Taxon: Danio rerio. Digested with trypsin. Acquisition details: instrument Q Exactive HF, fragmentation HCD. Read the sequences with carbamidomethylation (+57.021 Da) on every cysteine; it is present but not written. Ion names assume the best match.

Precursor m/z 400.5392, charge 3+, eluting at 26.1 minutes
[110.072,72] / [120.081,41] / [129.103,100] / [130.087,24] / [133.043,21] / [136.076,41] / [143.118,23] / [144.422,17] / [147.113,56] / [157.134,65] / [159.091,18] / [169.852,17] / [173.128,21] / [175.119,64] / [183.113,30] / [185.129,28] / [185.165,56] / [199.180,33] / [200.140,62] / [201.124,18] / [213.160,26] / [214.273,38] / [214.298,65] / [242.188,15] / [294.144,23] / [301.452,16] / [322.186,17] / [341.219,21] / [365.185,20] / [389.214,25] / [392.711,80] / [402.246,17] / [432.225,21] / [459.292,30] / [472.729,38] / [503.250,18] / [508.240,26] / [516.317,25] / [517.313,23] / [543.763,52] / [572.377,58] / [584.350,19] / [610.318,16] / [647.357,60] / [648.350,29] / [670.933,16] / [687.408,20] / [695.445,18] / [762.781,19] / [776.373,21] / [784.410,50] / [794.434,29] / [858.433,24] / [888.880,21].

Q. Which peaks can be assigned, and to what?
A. imm(H) at 110.072 | imm(C(cam)) at 133.043 | a2 at 157.134 | y1 at 175.119 | b2 at 185.129 | y6^2 at 392.711 | y7^2 at 472.729 | y8^2 at 508.240 | y4 at 516.317 | y9^2 at 543.763 | y5 at 647.357 | y6 at 784.410

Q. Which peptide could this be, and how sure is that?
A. LAACHMELVR (0.99)

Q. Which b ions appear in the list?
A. b2.